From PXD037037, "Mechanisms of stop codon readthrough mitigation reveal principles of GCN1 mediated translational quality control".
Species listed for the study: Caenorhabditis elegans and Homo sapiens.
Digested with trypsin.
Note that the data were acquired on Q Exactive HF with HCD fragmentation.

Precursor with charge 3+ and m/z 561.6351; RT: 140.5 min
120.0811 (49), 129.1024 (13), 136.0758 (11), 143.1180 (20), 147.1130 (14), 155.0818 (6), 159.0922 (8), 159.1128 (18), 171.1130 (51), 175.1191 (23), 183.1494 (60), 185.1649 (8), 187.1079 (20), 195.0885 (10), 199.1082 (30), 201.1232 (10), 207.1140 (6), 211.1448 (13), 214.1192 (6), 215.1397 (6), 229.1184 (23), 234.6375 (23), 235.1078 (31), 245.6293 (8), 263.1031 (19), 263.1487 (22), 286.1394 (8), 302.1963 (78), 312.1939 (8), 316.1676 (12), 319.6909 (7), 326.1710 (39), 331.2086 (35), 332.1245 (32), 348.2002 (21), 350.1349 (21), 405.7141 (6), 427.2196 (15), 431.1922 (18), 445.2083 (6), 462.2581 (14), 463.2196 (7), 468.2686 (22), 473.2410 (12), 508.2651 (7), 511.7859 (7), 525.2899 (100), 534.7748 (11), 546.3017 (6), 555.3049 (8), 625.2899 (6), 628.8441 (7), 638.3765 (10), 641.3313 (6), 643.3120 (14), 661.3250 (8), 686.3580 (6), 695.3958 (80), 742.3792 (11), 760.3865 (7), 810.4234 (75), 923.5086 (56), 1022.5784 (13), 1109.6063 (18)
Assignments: 175.1191 (y1); 331.2086 (y3); 468.2686 (y4); 234.6375 (y4(2+)); 525.2899 (y5); 263.1487 (y5(2+)); 638.3765 (y6); 319.6909 (y6(2+)); 695.3958 (y7); 348.2002 (y7(2+)); 810.4234 (y8); 405.7141 (y8(2+)); 923.5086 (y9); 462.2581 (y9(2+)); 1022.5784 (y10); 511.7859 (y10(2+)); 1109.6063 (y11); 555.3049 (y11(2+)); 628.8441 (y12(2+)); 686.3580 (y13(2+)); 199.1082 (b2); 312.1939 (b3); 427.2196 (b4); 661.3250 (b6); 760.3865 (b7); 508.2651 (y5-NH3); 546.3017 (y11-H2O(2+)); 643.3120 (b6-H2O); 742.3792 (b7-H2O); 171.1130 (a2); 159.1128 (internal SV-CO); 183.1494 (internal PI-CO); 187.1079 (internal SV); 195.0885 (internal GH); 201.1232 (internal ID-CO); 207.1140 (internal FS-CO); 211.1448 (internal PI); 229.1184 (internal ID); 235.1078 (internal FS); 263.1031 (internal DF); 286.1394 (internal LDG); 326.1710 (internal PID); 332.1245 (internal DFS-H2O); 350.1349 (internal DFS); 463.2196 (internal IDFS); 473.2410 (internal PIDF); 120.0811 (immonium F)
Best candidate: TPIDFSVLDGIGHGVR
Confidence: confident, 99%
PTMs: none
Elemental formula: C75H119N21O23
Calculated mass: 1681.8788 Da
From protein: SH3 domain-containing protein (abi-1, Q10929)
Residues: 141-156